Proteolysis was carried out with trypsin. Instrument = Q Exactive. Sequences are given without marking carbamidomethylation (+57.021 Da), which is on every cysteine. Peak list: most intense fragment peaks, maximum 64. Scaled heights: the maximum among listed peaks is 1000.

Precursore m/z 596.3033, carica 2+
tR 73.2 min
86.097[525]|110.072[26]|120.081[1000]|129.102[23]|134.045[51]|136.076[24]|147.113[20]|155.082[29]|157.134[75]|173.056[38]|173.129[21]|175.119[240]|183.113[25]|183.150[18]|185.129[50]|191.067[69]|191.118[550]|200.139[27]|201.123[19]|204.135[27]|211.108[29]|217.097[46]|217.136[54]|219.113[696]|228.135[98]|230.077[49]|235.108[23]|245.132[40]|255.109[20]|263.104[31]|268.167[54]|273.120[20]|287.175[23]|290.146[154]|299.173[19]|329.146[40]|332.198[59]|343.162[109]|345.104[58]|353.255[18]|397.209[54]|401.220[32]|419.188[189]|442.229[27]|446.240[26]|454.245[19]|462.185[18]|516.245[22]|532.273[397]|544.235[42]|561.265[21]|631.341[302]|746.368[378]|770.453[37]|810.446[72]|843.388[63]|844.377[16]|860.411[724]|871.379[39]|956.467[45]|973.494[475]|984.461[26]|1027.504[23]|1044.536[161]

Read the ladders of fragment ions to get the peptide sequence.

The 2+ precursor ion, m/z 596.3033, has neutral mass 1190.592 Da.

Start at 19.018 (water plus a proton) and follow the y series from the C-terminus:
y1 175.119: +156.101 = R
y2 290.146: +115.027 = D
y3 419.188: +129.042 = E
y4 532.273: +113.085 = L/I
y5 631.341: +99.068 = V
y6 746.368: +115.027 = D
y7 860.411: +114.043 = N
y8 973.494: +113.083 = L/I
y9 1044.536: +71.042 = A
Delta mass, final y ion to intact peptide (MH+): 147.06 = F

b series, read from the N-terminus, beginning at a proton (1.007):
b2 219.113: +218.106 = perhaps A + F (order unknown)
b3 332.198: +113.085 = L/I
b4 446.240: +114.042 = N
b5 561.265: +115.025 = D

Record: peptide FALNDVIEDR, matched; mass 1190.593 Da, calculated. The mass differences alone cannot distinguish L from I.

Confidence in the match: 99%
Peak assignments: 120.081 [immonium F] | 860.411 [y7] | 219.113 [b2] | 191.118 [a2] | 86.097 [immonium L/I] | 973.494 [y8] | 532.273 [y4] | 746.368 [y6] | 631.341 [y5] | 175.119 [y1] | 419.188 [y3] | 1044.536 [y9] | 290.146 [y2] | 343.162 [LND internal] | 228.135 [LN internal] | 157.134 [AL-CO internal] | 843.388 [y7-NH3] | 332.198 [b3] | 185.129 [AL internal] | 230.077 [ND internal] | 956.467 [y8-NH3] | 544.235 [b5-NH3] | 329.146 [NDV internal] | 200.139 [LN-CO internal] | 442.229 [LNDV internal] | 446.240 [b4] | 1027.504 [y9-NH3] | 561.265 [b5] | 273.120 [y2-NH3] | 299.173 [ALN internal]